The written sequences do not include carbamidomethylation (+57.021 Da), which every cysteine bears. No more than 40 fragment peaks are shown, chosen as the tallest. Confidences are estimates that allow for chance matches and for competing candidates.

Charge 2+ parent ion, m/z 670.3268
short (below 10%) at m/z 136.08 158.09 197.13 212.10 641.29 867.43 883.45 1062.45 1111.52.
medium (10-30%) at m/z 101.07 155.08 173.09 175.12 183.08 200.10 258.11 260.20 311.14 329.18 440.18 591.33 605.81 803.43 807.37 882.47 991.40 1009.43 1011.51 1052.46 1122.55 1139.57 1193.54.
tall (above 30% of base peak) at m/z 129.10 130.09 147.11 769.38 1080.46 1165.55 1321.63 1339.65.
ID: not identified

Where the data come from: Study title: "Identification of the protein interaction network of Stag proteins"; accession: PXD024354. Sample: Homo sapiens. Recorded for this sample: strain: HCT116 RAD21-mAID-mClover OsTIR1; material: chromatin-bound protein immunoprecipitate. Digestion was done with trypsin. Spectrometer: Q Exactive. Fragments with a clear isotope pattern were recalculated as singly charged ions.